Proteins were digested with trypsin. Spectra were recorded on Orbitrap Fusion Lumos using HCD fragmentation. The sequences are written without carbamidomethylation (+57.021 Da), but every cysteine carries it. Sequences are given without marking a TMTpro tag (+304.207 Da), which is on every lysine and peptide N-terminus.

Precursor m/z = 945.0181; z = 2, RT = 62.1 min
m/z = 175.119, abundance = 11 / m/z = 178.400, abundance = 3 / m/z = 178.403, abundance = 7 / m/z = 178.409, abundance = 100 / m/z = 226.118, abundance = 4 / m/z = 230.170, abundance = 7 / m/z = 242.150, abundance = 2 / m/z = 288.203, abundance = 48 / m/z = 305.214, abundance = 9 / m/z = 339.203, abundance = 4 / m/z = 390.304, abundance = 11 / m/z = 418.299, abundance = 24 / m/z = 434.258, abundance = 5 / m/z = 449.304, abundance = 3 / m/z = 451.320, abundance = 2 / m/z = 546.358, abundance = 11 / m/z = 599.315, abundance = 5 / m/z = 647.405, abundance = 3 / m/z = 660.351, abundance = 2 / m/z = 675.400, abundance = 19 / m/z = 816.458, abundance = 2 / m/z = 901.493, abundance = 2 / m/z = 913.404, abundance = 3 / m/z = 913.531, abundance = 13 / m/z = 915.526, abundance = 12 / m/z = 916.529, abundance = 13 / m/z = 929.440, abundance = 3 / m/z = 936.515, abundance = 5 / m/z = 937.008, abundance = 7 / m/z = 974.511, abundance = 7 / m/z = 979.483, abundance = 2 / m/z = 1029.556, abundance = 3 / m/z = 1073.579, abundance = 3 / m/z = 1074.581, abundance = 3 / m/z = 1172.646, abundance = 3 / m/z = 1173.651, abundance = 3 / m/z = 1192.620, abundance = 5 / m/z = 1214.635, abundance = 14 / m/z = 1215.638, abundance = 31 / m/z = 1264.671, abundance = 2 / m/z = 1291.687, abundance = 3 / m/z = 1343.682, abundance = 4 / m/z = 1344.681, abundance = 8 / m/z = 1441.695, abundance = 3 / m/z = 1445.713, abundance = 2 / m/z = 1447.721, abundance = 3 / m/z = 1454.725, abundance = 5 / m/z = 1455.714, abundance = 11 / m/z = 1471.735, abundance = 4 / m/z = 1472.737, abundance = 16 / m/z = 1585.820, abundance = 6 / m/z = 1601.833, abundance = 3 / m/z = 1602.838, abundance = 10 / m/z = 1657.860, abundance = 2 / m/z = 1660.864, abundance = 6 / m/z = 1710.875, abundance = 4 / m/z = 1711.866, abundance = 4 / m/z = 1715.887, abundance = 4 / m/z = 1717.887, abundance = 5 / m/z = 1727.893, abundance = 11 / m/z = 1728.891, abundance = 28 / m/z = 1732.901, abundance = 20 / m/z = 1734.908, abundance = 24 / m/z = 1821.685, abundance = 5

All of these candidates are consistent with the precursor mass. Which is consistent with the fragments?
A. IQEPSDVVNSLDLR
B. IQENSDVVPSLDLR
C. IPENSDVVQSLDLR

Candidate A. Ion matches (b and y): 14 for A, 9 for B and 5 for C.

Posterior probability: 99%
Labelled peaks: 175.119 -> y1; 288.203 -> y2; 305.214 -> intact tag; 390.304 -> a1; 418.299 -> b1; 546.358 -> b2; 599.315 -> y11-NH3^2+; 647.405 -> a3; 675.400 -> b3; 816.458 -> y7; 915.526 -> y8; 916.529 -> y8 13C; 974.511 -> b6; 1073.579 -> b7; 1074.581 -> b7 13C; 1172.646 -> b8; 1173.651 -> b8 13C; 1214.635 -> y11; 1343.682 -> y12; 1471.735 -> y13; 1601.833 -> b12